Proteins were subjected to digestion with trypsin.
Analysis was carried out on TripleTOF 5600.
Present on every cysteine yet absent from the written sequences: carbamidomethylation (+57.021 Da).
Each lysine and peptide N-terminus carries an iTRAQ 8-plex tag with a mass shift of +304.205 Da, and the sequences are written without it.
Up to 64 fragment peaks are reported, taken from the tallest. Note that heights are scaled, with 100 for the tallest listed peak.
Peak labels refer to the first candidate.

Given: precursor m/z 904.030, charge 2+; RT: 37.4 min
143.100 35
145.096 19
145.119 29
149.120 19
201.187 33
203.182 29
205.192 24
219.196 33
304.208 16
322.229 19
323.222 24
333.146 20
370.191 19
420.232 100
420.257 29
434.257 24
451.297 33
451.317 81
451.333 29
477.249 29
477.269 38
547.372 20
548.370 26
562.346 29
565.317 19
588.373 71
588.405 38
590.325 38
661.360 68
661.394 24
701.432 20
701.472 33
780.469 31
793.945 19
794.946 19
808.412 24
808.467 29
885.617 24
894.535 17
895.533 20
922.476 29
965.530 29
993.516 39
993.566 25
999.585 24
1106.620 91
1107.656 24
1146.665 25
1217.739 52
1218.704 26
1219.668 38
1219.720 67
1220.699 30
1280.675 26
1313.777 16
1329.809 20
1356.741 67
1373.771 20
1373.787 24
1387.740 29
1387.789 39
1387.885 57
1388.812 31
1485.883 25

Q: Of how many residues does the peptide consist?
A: A total of 11 residues.

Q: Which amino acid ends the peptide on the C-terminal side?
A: The residue is lysine (K).

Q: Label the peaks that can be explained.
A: {"y1 +K": 451.317, "y2 +H": 588.373, "y3 +I": 701.472, "y8": 1217.739, "b1 +D": 420.232, "b2 +G": 477.269, "b4 +LA": 661.394, "b6 +FN": 922.476, "b7 +A": 993.516, "b8 +L": 1106.620, "b9 +I": 1219.720, "b10 +H": 1356.741, "y9-NH3": 1313.777, "a3": 562.346, "a7": 965.530, "precursor-NH3++": 895.533}

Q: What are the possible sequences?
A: DGLAFNALIHK (prob. 0.99)

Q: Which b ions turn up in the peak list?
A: b1, b2, b4, b6, b7, b8, b9 and b10.